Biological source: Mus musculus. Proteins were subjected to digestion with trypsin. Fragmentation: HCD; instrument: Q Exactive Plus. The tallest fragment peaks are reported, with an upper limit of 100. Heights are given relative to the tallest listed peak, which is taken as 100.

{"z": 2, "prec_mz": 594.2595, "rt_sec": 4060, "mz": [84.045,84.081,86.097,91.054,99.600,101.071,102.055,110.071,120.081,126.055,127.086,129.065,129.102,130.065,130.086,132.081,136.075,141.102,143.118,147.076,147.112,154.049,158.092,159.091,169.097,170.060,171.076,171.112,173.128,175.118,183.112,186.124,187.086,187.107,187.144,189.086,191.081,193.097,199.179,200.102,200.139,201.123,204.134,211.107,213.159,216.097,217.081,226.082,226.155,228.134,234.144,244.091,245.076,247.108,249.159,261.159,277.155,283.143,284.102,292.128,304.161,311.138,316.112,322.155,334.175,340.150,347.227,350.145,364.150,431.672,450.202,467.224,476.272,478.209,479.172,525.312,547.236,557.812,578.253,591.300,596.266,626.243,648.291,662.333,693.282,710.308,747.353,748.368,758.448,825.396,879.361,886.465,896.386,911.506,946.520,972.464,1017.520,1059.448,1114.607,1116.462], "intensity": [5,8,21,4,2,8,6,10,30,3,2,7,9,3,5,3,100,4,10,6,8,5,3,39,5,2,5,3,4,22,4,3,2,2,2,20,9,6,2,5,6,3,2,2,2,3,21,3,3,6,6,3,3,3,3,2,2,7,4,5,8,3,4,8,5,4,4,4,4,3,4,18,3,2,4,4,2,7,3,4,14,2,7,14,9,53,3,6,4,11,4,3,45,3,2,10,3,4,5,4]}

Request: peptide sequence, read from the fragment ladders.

Precursor at m/z 594.2595 and 2+, hence neutral mass 1186.504 Da.

y-ion ladder, read starting at the C-terminus, from H2O plus a proton (19.018):
y1 175.118: +156.100 = R
y2 304.161: +129.043 = E
y3 467.224: +163.063 = Y
y4 596.266: +129.042 = E
y5 710.308: +114.042 = N
y6 896.386: +186.078 = W
y7 1059.448: +163.062 = Y
y8 1116.462: +57.014 = G
From the last y ion to the whole peptide (MH+): 71.05 = A

b ions in order from the N-terminus, measured from a proton (1.007):
b 129.065: +128.058 = a gap that could be Q, or A + G
b 292.128: +163.063 = Y
b 478.209: +186.081 = W

The sequence assigned to this spectrum is AGYWNEYER, and its computed mass is 1186.504 Da.

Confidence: 0.99
Interpreted peaks: {"y1": 175.12, "y2": 304.16, "y3": 467.22, "y4": 596.27, "y5": 710.31, "y6": 896.39, "y7": 1059.45, "y8": 1116.46, "b2": 129.07, "b3": 292.13, "b4": 478.21, "y1-NH3": 158.09, "y3-NH3": 450.20, "y4-H2O": 578.25, "y5-NH3": 693.28, "y6-NH3": 879.36, "a2": 101.07, "int. NE-CO": 216.10, "int. NE-H2O": 226.08, "int. NE": 244.09, "immonium E-H2O": 84.05, "immonium E": 102.06, "immonium Y": 136.08, "immonium W": 159.09}
Another precursor seems to contribute: SEFYADEISK, 2+, precursor 594.77. Ions: y1 147.11, b2 217.08, y2 234.14, y3 347.23, b3 364.15, y4 476.27, y5 591.30, y6 662.33, y7 825.40, y8 972.46